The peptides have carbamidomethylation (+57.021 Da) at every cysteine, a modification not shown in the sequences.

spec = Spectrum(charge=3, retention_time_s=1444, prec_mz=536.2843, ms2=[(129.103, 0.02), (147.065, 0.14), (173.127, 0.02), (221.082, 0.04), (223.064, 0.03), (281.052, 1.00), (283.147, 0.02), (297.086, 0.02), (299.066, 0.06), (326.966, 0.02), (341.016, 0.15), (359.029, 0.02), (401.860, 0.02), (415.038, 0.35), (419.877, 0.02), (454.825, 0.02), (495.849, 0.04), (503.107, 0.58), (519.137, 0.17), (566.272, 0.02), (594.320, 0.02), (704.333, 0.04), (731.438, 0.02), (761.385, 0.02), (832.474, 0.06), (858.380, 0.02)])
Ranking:
  QGYLNQATDLVGTVK: 0.60
Interpreted peaks:
mz,ion
731.438,y7
832.474,y8
704.333,b6
129.103,y1-H2O

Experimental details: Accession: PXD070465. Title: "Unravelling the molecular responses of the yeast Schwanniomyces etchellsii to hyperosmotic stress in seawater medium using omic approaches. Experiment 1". Cells lysed, protein cleaned on 1D SDS-PAGE gel, trypsin digestion; nanoLC C18, 45 min gradient, TripleTOF 6600plus in SWATH mode, spectral library from gel slices. Sample details: organism: Schwanniomyces etchellsii; strain: CECT 11406; material: yeast cells. The protease used was trypsin. The data come from TripleTOF 6600+.